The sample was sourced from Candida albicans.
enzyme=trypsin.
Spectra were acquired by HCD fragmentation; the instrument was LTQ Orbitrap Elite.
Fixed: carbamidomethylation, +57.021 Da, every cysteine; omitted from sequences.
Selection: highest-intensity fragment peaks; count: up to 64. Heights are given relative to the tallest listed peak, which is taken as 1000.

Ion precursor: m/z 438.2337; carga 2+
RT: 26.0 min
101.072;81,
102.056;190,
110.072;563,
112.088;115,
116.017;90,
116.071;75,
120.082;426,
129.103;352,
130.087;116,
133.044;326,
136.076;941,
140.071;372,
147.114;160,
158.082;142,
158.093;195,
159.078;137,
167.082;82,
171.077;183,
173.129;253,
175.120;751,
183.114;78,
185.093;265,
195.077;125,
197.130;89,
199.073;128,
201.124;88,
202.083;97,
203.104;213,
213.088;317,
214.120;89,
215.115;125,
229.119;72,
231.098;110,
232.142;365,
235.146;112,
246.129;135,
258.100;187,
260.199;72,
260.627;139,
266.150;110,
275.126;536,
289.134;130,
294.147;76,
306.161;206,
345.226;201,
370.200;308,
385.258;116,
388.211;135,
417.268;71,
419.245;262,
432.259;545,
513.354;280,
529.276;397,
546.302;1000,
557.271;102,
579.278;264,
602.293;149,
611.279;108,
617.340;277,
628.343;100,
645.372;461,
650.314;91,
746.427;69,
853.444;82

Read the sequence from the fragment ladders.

In neutral form, the 2+ precursor at m/z 438.2337 has a mass of 874.453 Da.

y ions read from the C-terminal end; the starting point is water plus a proton (19.018):
y1 175.120: +156.102 = R
y2 232.142: +57.022 = G
y3 345.226: +113.084 = L/I
y4 432.259: +87.033 = S
y5 546.302: +114.043 = N
y6 645.372: +99.070 = V
y7 746.427: +101.055 = T
From the last y ion up to MH+: 129.03 = E

Assigned peptide ETVNSLGR, theoretical mass 874.451 Da. Note that the steps do not separate L from I.

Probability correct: 99%
Labelled peaks:
- y5, 546.30
- y1, 175.12
- y4, 432.26
- y6, 645.37
- y5-NH3, 529.28
- y2, 232.14
- b2-H2O, 213.09
- a2, 203.10
- y3, 345.23
- y1-NH3, 158.09
- a1, 102.06
- y2-NH3, 215.12
- imm. R-NH3, 112.09
- b2, 231.10
- y6-NH3, 628.34
- y7, 746.43
Probable second peptide in the scan: HHICNACLMR (3+), giving b2 275.13, y2 306.16, b3 388.21, y3 419.25, y4 579.28, y5 650.31